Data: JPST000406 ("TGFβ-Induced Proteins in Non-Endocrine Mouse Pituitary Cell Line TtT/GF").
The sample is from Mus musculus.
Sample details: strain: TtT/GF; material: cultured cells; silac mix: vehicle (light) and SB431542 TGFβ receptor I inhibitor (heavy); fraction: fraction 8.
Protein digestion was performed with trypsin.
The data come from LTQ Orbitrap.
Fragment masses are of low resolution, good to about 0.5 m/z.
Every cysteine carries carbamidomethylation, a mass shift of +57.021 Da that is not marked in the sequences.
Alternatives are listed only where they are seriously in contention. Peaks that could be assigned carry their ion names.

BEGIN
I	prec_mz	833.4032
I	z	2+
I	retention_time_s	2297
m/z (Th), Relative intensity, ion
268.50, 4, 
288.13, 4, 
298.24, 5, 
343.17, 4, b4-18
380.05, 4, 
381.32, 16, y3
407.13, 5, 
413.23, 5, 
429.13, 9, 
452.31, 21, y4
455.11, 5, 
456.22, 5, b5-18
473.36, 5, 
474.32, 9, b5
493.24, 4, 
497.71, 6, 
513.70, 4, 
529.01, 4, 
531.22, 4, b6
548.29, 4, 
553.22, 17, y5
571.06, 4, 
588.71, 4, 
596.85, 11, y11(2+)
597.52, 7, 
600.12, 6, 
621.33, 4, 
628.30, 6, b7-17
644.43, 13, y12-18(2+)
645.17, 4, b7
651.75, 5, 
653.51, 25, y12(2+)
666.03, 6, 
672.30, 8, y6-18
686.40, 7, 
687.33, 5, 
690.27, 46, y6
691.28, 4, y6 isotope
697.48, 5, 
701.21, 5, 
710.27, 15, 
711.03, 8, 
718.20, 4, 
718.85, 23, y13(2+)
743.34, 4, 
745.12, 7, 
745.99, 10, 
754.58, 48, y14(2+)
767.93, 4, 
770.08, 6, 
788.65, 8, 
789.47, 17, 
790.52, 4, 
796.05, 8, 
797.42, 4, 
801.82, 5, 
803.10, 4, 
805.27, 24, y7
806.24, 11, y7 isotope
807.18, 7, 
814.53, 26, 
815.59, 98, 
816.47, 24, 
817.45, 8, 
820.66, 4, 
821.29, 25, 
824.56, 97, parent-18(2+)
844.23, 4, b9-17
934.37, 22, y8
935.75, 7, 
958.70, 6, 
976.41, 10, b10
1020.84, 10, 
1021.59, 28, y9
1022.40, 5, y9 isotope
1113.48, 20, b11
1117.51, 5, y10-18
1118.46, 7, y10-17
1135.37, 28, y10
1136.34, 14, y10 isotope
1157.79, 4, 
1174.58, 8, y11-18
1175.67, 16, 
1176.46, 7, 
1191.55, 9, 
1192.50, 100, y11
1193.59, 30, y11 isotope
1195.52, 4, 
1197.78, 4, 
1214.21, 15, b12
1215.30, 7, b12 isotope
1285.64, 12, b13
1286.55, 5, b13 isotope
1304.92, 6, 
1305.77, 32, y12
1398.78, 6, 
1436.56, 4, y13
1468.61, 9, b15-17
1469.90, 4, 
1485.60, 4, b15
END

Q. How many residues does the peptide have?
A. Residue count: 16.

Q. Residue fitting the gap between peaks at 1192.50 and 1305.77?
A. The match is leucine or isoleucine (L/I): gap 113.27, residue mass 113.08.

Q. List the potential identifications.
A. SAAMLGNSEDHTALSR(+6)
Assignment confidence: near certain

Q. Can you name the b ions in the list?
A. b5, b6, b7, b10, b11, b12, b13 and b15.

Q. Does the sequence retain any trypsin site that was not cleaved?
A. No missed sites.

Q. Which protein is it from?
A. Sorting nexin-2 (Snx2, Q9CWK8), residues 347 to 362.